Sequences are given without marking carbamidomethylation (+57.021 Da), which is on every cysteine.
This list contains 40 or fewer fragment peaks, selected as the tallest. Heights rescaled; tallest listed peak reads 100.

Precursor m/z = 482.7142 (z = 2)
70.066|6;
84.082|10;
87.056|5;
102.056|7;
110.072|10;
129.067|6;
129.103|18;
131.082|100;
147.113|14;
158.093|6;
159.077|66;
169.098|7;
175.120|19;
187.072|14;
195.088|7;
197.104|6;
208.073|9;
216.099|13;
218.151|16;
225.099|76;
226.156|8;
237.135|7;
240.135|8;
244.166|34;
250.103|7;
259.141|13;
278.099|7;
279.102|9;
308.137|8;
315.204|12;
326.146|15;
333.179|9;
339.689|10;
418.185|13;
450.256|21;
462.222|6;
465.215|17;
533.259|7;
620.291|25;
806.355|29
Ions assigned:
* 147.113 = y1 +K
* 218.151 = y2 +A
* 333.179 = y3 +D
* 462.222 = y4 +E
* 533.259 = y5 +A
* 620.291 = y6 +S
* 806.355 = y8 +GE
* 159.077 = b2 +SA
* 216.099 = b3 +G
* 129.103 = y1-H2O
* 131.082 = a2
* 129.067 = AG internal
* 187.072 = GE internal
* 84.082 = K-NH3 immonium
* 102.056 = E immonium
Proposed sequence: SAGESAEDAK, probability 99%
Monoisotopic mass: 963.4145 Da; Error: -0.7 ppm; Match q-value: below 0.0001; Protein: EF2, translation elongation factor 2 (EF2, D7FZQ6); Residues: 101-110; Protein's organism: Ectocarpus siliculosus; Order taken from the database: S1-A2

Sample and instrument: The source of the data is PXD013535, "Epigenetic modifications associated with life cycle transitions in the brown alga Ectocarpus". The sample material stems from Ectocarpus siliculosus. Conditions of this sample: strain: Ec32; material: histones from isolated nuclei; extract: acid-extracted histones, SDS-PAGE gel band, protease digest. Digested with trypsin. Recorded with HCD fragmentation (instrument: Q Exactive HF-X).